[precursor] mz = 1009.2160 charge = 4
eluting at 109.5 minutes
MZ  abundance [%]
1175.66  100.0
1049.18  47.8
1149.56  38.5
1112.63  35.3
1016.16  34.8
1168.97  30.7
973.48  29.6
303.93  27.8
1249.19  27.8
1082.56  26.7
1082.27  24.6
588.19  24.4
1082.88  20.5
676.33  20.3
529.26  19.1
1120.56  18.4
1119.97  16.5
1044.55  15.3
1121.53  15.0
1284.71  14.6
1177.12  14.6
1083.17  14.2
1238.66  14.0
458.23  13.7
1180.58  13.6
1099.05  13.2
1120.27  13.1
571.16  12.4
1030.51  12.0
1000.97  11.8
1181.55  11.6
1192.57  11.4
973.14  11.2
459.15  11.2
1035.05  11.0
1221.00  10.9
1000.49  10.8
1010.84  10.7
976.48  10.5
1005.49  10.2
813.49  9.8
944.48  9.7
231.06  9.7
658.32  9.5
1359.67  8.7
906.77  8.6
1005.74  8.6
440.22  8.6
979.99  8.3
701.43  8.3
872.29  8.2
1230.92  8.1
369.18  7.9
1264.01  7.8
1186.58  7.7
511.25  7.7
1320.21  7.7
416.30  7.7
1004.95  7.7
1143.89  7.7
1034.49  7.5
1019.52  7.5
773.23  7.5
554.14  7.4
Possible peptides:
1. DDNNESDVVESLDEIYHTGTFAQIHEMQDLGDKLR (fairly confident, 90%)
PTMs: none
Formula: C170H261N47O65S
Theoretical neutral mass: 4032.8283 Da
Precursor error: +1.6 ppm
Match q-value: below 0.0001
Order not fixed by the main ion series: D7-V8, S11-I15, H17-T18, G19-D29, L30-D32, K33-R35
Peak labels:
y3: 416.30
y6: 701.43
y17++: 979.99
y19++: 1099.05
y20++: 1180.58
y25+++: 973.14
y26+++: 1016.16
y27+++: 1049.18
y29+++: 1120.56
y30+++: 1149.56
y31+++: 1192.57
b2: 231.06
b4: 459.15
b5: 588.19
b5-NH3: 571.16
b7-NH3: 773.23
b8-NH3: 872.29
parent-NH3++++: 1004.95
y25+++ isotope: 973.48

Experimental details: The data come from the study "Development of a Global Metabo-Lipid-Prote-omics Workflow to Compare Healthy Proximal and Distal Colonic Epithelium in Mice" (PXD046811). The sample is from Mus musculus. The sample: genotype: wild type; health: healthy. The peptides come from proteins digested with trypsin. Mass spectrometer Q Exactive HF-X, fragmentation HCD.